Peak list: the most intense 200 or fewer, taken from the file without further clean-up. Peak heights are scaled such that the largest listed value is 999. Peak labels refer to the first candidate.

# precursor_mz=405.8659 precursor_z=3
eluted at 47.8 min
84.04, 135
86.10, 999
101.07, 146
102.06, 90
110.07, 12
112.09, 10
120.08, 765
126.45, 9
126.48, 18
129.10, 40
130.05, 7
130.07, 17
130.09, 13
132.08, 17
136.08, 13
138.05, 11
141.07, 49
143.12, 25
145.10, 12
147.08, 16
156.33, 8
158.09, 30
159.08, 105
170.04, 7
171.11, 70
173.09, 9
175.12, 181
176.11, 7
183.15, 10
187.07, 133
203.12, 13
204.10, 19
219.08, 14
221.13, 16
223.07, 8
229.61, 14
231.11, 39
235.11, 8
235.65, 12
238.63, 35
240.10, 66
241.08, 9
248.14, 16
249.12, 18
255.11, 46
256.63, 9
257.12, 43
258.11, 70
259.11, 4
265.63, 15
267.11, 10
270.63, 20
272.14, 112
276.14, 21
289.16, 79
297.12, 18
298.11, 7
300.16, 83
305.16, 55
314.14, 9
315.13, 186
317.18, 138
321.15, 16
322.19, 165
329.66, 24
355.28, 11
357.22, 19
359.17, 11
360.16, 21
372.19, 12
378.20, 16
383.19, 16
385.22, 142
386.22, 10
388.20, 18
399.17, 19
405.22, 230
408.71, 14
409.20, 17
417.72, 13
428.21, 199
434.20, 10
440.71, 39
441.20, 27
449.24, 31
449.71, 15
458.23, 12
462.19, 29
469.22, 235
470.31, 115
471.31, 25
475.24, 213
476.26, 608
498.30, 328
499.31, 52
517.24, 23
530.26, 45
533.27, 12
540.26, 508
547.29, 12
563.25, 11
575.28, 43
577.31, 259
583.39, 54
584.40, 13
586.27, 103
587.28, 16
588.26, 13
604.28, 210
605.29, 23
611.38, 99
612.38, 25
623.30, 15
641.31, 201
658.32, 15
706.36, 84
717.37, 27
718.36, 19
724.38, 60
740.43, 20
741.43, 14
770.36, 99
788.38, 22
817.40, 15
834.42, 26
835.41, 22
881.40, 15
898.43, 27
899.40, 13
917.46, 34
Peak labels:
* 86.10 = immonium L/I
* 120.08 = immonium F
* 476.26 = y4-CH4SO
* 540.26 = y4
* 577.31 = y5-CH4SO
* 469.22 = y3
* 405.22 = y3-CH4SO
* 641.31 = y5
* 428.21 = b4
* 315.13 = internal GEQ
* 175.12 = y1
* 322.19 = y2
* 101.07 = immonium Q
* 84.04 = immonium E-H2O
* 187.07 = internal GE
* 159.08 = internal GE-CO
* 770.36 = y6-H2O
* 102.06 = immonium E
* 300.16 = b3
* 171.11 = b2
* 258.11 = internal EQ
* 240.10 = internal EQ-H2O
* 724.38 = y6-CH4SO
* 305.16 = y2-NH3
* 575.28 = b5
* 231.11 = internal FT-H2O
* 238.63 = y4-CH4SO++
* 158.09 = y1-NH3
* 898.43 = y7-H2O
* 143.12 = a2
* 788.38 = y6
* 276.14 = internal QF
* 270.63 = y4++
* 297.12 = internal GEQ-H2O
* 249.12 = internal FT
* 221.13 = internal FT-CO
* 248.14 = internal QF-CO
* 658.32 = b6-H2O
* 449.71 = y7-H2O++
* 623.30 = y5-H2O
* 219.08 = internal AM(ox)
* 899.40 = y7-NH3
* 203.12 = y3-CH4SO++
* 145.10 = internal TA-CO
* 547.29 = a5
* 112.09 = immonium R-NH3
* 173.09 = internal TA
* 235.11 = y3++
Interpretation: IGEQFTAM(ox)FR 0.99
Elemental formula: C54H82N14O16S | Precursor error: +0.4 ppm | Cleavages seen: 8 of 9 | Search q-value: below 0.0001 | Observed mass: 1214.576 Da | Stretches of unproven order: I1-G2
Apparently also in the isolation window: DRLILEWNR, charge 3, m/z 405.56; its peaks: b2 272.14, y2 289.16, b3 385.22, y3 475.24, b4 498.30, y4 604.28, b5 611.38, y5 717.37, b6 740.43

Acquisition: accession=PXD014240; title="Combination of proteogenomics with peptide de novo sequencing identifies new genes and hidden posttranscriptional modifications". Derived from Sordaria macrospora. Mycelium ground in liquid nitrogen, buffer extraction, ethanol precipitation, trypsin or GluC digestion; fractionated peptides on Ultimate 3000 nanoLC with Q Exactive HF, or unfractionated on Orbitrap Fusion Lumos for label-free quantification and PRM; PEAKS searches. Experimental condition: strain: R19027 (wild type); genotype: wild type; genome: PRJNA391581; material: mycelium; time: 7 days; medium: BMM liquid medium; method: trypsin digestion, pH 8. The proteins underwent trypsin digestion.